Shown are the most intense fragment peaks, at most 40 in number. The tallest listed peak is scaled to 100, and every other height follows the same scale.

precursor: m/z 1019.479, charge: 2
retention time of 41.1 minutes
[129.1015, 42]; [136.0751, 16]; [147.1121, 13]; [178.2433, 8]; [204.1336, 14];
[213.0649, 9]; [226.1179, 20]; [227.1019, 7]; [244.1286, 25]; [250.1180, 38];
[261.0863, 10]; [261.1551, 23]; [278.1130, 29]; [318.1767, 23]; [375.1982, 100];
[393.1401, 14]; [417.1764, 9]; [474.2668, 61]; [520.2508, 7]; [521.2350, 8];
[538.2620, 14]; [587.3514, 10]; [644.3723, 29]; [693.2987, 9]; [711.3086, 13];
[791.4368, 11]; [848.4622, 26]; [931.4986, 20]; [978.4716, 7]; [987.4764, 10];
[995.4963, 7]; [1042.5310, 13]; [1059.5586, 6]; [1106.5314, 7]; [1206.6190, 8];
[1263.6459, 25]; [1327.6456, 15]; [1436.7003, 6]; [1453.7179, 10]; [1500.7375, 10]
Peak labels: 147.1121 [y1 +K], 204.1336 [y2 +G], 261.1551 [y3 +G], 318.1767 [y4 +G], 375.1982 [y5 +G], 474.2668 [y6 +V], 587.3514 [y7 +I], 644.3723 [y8 +G], 791.4368 [y9 +F], 848.4622 [y10 +G], 995.4963 [y11 +M[Oxidation]], 1327.6456 [y14 +GFQ], 278.1130 [b2 +NY], 393.1401 [b3 +D], 521.2350 [b4 +K], 711.3086 [b5 +W[Trp->Kynurenin]], 129.1015 [y1-H2O], 244.1286 [y3-NH3], 931.4986 [y11-CH4SO], 978.4716 [y11-NH3], 1059.5586 [y12-CH4SO], 1106.5314 [y12-NH3], 1206.6190 [y13-CH4SO], 1263.6459 [y14-CH4SO], 1453.7179 [y15-CH4SO], 261.0863 [b2-NH3], 693.2987 [b5-H2O], 250.1180 [a2], 987.4764 [precursor-CH4SO^2], 136.0751 [imm(Y)]
Candidates:
#1 NYDKW[Trp->Kynurenin]GFQM[Oxidation]GFGIVGGGGK: 0.90
Modifications: oxidation to kynurenine on W5 and oxidation on M9
Calculated mass: 2036.9414 Da
Explained intensity: 86%
Backbone bonds with an ion: 15 of 18
Observed mass: 2036.943 Da
Stretches of unproven order: N1-Y2, G6-Q8

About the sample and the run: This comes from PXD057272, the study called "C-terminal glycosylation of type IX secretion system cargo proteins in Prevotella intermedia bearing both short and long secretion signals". The sample was prepared from Prevotella intermedia ATCC 25611 = DSM 20706. Experimental condition: strain: ATCC 25611; medium: brain-heart infusion and tryptic soy broth with hemin, vitamin K and cysteine; time: 24 h growth. Enzymatic digestion was performed using trypsin. The instrument in this experiment was Orbitrap Fusion Lumos.